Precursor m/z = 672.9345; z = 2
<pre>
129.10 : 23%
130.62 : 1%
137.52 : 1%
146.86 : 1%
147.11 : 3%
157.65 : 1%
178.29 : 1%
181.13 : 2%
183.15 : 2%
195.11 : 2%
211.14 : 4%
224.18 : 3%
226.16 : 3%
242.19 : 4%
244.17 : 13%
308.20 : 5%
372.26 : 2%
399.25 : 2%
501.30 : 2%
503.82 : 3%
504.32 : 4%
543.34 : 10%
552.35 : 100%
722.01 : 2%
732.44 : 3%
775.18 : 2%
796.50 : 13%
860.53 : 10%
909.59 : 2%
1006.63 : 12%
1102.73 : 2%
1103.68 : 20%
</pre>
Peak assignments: 147.11 = y1; 244.17 = y2; 372.26 = y3; 501.30 = y4; 796.50 = y7; 909.59 = y8; 1006.63 = y9; 503.82 = y9++; 1103.68 = y10; 552.35 = y10++; 242.19 = b2; 129.10 = y1-H2O; 226.16 = y2-H2O; 543.34 = y10-H2O++; 224.18 = b2-H2O; 183.15 = internal LP-CO; 195.11 = internal PP; 211.14 = internal LP; 308.20 = internal LPP; 504.32 = internal PPLPV
Candidate: KLPPLPVVEKPK
Match probability: 99%
Modified residues: none
Formula: C65H113N15O15
Mass error: +0.3 ppm
Intensity explained: 88%
Bonds covered: 8 of 11
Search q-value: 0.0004
Precursor neutral mass: 1343.854 Da
Order taken from the database: K1-L2, P6-V8

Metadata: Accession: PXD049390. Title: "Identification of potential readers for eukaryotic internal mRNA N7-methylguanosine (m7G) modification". Sample organism: Homo sapiens. Digest: trypsin. MS instrument: Orbitrap Fusion Lumos.